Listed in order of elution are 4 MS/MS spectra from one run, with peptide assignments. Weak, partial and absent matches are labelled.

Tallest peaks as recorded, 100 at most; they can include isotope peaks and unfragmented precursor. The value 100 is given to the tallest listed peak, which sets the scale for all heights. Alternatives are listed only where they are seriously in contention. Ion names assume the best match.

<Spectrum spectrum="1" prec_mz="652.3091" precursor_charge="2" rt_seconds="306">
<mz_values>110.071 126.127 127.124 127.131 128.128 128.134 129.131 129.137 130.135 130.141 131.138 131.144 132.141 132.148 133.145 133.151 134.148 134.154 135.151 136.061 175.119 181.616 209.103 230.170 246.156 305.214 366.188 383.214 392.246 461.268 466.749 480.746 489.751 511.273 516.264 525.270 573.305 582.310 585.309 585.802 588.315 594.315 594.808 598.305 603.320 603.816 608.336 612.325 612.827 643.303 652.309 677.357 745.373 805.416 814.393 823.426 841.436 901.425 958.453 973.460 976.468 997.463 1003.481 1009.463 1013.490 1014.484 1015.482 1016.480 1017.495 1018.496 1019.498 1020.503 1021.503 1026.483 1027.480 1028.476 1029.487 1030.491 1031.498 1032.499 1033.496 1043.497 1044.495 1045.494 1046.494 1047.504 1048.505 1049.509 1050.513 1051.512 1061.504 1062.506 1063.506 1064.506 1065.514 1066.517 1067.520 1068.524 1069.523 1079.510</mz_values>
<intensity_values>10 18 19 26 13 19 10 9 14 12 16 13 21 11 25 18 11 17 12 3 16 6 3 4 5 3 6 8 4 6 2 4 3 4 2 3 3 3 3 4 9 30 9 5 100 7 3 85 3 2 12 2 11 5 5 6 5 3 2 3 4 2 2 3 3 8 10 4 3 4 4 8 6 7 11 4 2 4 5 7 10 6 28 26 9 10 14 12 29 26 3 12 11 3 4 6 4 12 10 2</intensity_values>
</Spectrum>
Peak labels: 175.119 y1, 246.156 y2, 383.214 y3, 511.273 y4, 598.305 y5, 745.373 y6, 392.246 b1, 366.188 y3-NH3, 814.393 y7-H3PO4, 461.268 b2-H3PO4, 608.336 b3-H3PO4, 823.426 b5-H3PO4, 480.746 b6-H3PO4²⁺, 516.264 b7-H3PO4²⁺, 603.320 p-H3PO4²⁺, 643.303 p-H2O²⁺, 652.309 p²⁺, 110.071 imm(H), 305.214 intact tag, 126.127 reporter ion, 127.124 reporter ion, 127.131 reporter ion, 128.128 reporter ion, 128.134 reporter ion, 129.131 reporter ion, 129.137 reporter ion, 130.135 reporter ion, 130.141 reporter ion, 131.138 reporter ion, 131.144 reporter ion, 132.141 reporter ion, 132.148 reporter ion, 133.145 reporter ion, 133.151 reporter ion, 134.148 reporter ion, 134.154 reporter ion, 135.151 reporter ion
Peptide: (+304.21)-SS(+79.97)FSQHAR
Conf.: 0.98
Backbone bonds with an ion: 7 of 7 | Protein: Prelamin-A/C (LMNA, P02545) | Residues: 428-435 | Order taken from the database: none

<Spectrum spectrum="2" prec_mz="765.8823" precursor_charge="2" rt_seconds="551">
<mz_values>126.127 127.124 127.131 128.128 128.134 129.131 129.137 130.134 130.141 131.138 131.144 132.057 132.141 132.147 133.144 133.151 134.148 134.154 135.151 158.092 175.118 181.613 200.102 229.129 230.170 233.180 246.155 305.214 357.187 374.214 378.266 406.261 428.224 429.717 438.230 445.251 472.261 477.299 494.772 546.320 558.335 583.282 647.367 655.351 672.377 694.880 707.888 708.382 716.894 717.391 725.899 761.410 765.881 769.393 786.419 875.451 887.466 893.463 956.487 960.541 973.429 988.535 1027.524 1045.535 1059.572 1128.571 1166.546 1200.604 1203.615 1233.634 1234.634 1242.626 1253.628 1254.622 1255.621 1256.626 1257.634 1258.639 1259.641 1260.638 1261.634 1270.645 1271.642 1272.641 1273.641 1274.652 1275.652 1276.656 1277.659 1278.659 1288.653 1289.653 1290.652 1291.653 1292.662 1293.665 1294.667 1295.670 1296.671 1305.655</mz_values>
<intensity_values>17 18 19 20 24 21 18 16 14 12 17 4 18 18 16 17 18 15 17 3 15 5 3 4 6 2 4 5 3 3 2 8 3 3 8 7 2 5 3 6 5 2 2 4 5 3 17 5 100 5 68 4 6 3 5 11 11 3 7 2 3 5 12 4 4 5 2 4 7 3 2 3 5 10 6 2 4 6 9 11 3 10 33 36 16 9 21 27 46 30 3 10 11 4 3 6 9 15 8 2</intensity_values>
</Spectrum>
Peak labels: 175.118 y1, 246.155 y2, 374.214 y3, 445.251 y4, 558.335 y5, 672.377 y6, 786.419 y7, 887.466 y8, 406.261 b1, 477.299 b2, 973.429 b6, 158.092 y1-NH3, 229.129 y2-NH3, 357.187 y3-NH3, 428.224 y4-NH3, 655.351 y6-NH3, 769.393 y7-NH3, 956.487 y9-H3PO4, 1027.524 y10-H3PO4, 546.320 b3-H3PO4, 647.367 b4-H3PO4, 761.410 b5-H3PO4, 875.451 b6-H3PO4, 988.535 b7-H3PO4, 1059.572 b8-H3PO4, 378.266 a1, 716.894 p-H3PO4²⁺, 765.881 p²⁺, 305.214 intact tag, 126.127 reporter ion, 127.124 reporter ion, 127.131 reporter ion, 128.128 reporter ion, 128.134 reporter ion, 129.131 reporter ion, 129.137 reporter ion, 130.134 reporter ion, 130.141 reporter ion, 131.138 reporter ion, 131.144 reporter ion, 132.141 reporter ion, 132.147 reporter ion, 133.144 reporter ion, 133.151 reporter ion, 134.148 reporter ion, 134.154 reporter ion, 135.151 reporter ion, 717.391 p-H3PO4²⁺ iso1
Peptide: (+304.21)-TAS(+79.97)TNNIAQAR
Conf.: 0.70
Alternative assignments: (+304.21)-TAST(+79.97)NNIAQAR - 0.30
Too few site-determining ions to place the modification firmly.
Protein: Guanine nucleotide-binding protein G(I)/G(S)/G(O) subunit gamma-12 (GNG12, Q9UBI6) | Residues: 5-15

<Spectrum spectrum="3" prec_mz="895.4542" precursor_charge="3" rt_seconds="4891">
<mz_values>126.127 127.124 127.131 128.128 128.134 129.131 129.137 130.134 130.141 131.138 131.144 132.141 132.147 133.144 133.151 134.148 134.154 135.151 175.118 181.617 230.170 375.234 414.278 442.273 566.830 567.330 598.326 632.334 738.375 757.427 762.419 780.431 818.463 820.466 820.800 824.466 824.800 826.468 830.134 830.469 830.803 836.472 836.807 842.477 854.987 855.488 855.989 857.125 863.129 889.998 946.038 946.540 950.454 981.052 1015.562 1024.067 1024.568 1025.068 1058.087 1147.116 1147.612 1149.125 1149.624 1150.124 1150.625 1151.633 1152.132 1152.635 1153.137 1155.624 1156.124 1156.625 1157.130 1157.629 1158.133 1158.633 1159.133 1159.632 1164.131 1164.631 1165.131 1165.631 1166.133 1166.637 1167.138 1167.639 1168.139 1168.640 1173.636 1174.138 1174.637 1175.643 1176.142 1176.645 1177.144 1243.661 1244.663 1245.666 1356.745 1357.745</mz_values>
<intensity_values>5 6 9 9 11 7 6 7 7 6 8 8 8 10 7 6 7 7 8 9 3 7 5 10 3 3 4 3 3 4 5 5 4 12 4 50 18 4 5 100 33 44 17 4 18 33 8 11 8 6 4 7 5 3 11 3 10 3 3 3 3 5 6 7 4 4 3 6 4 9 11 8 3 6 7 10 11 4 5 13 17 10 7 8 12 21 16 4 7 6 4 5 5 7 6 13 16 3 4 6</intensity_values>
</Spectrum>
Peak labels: 175.118 y1, 375.234 y3, 632.334 y6, 1243.661 y12, 1356.745 y13, 854.987 y16²⁺, 442.273 b1, 946.038 y18-H3PO4²⁺, 598.326 b3-H3PO4, 414.278 a1, 126.127 reporter ion, 127.124 reporter ion, 127.131 reporter ion, 128.128 reporter ion, 128.134 reporter ion, 129.131 reporter ion, 129.137 reporter ion, 130.134 reporter ion, 130.141 reporter ion, 131.138 reporter ion, 131.144 reporter ion, 132.141 reporter ion, 132.147 reporter ion, 133.144 reporter ion, 133.151 reporter ion, 134.148 reporter ion, 134.154 reporter ion, 135.151 reporter ion, 855.488 y16²⁺ iso1, 855.989 y16²⁺ iso2, 946.540 y18-H3PO4²⁺ iso1, 1244.663 y12 iso1, 1245.666 y12 iso2, 1357.745 y13 iso1
Peptide: (+304.21)-HSS(+79.97)IS(+79.97)PVRLPLNSSLGAELSR
Conf.: 0.95
Backbone bonds with an ion: 7 of 20 | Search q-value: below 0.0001 | Protein: Cyclin-dependent kinase 12 (CDK12, Q9NYV4) | Residues: 381-401 | Order taken from the database: S2-S5, P6-R8, P10-L15, G16-E18, L19-S20

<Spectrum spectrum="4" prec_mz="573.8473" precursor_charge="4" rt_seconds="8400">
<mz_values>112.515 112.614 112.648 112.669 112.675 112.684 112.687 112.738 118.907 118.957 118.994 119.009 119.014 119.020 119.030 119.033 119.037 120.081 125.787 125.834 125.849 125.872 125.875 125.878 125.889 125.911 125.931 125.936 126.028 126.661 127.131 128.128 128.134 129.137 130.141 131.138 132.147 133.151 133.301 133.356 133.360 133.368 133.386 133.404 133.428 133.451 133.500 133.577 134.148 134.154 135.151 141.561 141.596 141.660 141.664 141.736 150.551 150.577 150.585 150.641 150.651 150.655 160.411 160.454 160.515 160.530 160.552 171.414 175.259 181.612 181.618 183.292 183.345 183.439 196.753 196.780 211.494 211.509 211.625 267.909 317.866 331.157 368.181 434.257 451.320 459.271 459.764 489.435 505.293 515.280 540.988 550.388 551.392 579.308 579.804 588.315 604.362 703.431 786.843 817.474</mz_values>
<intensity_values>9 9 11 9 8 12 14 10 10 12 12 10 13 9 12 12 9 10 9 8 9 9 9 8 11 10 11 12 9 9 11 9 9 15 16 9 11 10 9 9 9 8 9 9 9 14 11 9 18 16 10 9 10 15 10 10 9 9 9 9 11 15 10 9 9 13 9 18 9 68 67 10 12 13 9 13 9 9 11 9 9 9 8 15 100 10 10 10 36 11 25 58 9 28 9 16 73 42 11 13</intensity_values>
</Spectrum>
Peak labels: 451.320 y1, 550.388 y2, 434.257 b1, 505.293 b2, 604.362 b3, 703.431 b4, 817.474 b5, 127.131 reporter ion, 128.128 reporter ion, 128.134 reporter ion, 129.137 reporter ion, 130.141 reporter ion, 131.138 reporter ion, 132.147 reporter ion, 133.151 reporter ion, 134.148 reporter ion, 134.154 reporter ion, 135.151 reporter ion, 551.392 y2 iso1
Peptide: (+304.21)-EAVVNTQELLDLLVK(+304.21)
Conf.: 0.99
Backbone bonds with an ion: 7 of 14 | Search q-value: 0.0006 | Protein: Pre-mRNA-processing-splicing factor 8 (PRPF8, Q6P2Q9) | Residues: 1276-1290 | Order taken from the database: T6-L13

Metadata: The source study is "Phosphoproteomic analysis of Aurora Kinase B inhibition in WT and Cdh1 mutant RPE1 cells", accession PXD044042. The sample material stems from Homo sapiens. The sample: strain: RPE1; material: cells; tmt mix: wild type and Cdh1 mutant, barasertib and untreated. Cleavage enzyme: trypsin. Instrument = Orbitrap Eclipse; fragmentation = HCD.